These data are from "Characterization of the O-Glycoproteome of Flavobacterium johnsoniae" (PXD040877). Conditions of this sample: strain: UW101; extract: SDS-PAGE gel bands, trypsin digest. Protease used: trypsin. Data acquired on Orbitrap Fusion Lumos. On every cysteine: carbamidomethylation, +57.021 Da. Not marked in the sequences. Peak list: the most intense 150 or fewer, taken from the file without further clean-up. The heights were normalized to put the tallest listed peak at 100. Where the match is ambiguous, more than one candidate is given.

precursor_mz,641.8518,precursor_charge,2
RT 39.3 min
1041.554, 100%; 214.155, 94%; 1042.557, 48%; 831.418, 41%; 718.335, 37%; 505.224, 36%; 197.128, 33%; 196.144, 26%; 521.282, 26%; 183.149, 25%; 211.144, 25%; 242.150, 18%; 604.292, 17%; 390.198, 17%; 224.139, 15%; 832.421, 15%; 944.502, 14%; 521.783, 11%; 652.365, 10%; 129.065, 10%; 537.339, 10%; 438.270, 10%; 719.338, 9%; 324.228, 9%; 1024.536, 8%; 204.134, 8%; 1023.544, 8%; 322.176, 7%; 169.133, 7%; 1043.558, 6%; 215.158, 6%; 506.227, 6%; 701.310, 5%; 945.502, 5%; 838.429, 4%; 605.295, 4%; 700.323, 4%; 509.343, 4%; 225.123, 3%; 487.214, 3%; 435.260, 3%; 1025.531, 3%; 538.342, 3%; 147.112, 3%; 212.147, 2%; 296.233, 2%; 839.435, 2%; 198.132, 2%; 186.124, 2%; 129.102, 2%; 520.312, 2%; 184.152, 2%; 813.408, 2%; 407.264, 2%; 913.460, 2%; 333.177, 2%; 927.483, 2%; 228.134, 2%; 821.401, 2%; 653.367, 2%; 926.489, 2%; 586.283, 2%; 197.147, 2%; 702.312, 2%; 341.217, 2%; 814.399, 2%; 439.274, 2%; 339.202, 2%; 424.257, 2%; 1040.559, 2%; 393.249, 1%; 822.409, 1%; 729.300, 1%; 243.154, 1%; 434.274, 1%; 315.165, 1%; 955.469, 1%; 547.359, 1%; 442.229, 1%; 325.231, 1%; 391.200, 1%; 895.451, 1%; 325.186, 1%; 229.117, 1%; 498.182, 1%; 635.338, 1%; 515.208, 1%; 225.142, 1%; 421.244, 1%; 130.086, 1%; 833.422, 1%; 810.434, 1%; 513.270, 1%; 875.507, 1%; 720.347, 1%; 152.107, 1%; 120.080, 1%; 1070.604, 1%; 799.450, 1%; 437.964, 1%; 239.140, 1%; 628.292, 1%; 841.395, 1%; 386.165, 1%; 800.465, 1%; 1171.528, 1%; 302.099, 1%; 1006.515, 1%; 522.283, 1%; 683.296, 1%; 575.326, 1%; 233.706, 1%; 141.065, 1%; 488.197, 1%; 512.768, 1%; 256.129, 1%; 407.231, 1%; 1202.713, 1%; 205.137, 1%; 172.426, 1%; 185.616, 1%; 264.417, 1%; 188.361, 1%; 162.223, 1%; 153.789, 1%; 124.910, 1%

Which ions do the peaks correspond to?
y1 +K 147.112, y2 +G 204.134, y3 +E 333.177, y4 +G 390.198, y5 +N[Deamidated] 505.224, y6 +V 604.292, y7 +N 718.335, y8 +I 831.418, y9 +L 944.502, y10 +P 1041.554, y10 2+ 521.282, b2 +QI 242.150, b3 +P 339.202, y1-H2O 129.102, y1-NH3 130.086, y2-H2O 186.124, y3-H2O 315.165, y5-H2O 487.214, y5-NH3 488.197, y6-H2O 586.283, y7-H2O 700.323, y7-NH3 701.310, y8-H2O 813.408, y8-NH3 814.399, y9-H2O 926.489, y9-NH3 927.483, y10-H2O 1023.544, y10-NH3 1024.536, y10-NH3 2+ 512.768, b2-H2O 224.139, b2-NH3 225.123, b3-NH3 322.176, b4-H2O 434.274, b4-NH3 435.260, b5-H2O 547.359, a2 214.155, internal-IP-CO 183.149, internal-IP 211.144, internal-IN 228.134, internal-N[Deamidated]GE 302.099, internal-IPL 324.228, internal-LIN 341.217, internal-NVN[Deamidated]G 386.165, internal-PLIN 438.270, internal-INVN[Deamidated] 442.229, internal-PLINV 537.339, internal-PLINVN[Deamidated] 652.365, internal-IP-CO M+1 184.152, y2 M+1 205.137, internal-IP M+1 212.147, a2 M+1 215.158, b2-H2O M+1 225.142, b2 M+1 243.154, internal-IPL M+1 325.231, y4 M+1 391.200, internal-PLIN M+1 439.274, y5 M+1 506.227, y10-NH3 2+ M+1 513.270, y10 2+ M+1 521.783, y10 2+ M+2 522.283, internal-PLINV M+1 538.342, y6 M+1 605.295, internal-PLINVN[Deamidated] M+1 653.367, y7-NH3 M+1 702.312, y7 M+1 719.338, y7 M+2 720.347, y8 M+1 832.421, y8 M+2 833.422, y9 M+1 945.502, y10-NH3 M+1 1025.531, y10 M+1 1042.557, y10 M+2 1043.558

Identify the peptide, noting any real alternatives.
QIPLINVN[Deamidated]GEGK
Confidence: firm

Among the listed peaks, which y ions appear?
y1, y2, y3, y4, y5, y6, y7, y8, y9 and y10.

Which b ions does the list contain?
b2 and b3.

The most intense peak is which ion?
m/z 1041.554 corresponds to y10, i.e. the last 10 residues (PLINVNGEGK), charge 1+.

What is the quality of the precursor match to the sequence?
That is an error of -3.0 ppm, since the calculated m/z is 641.8537.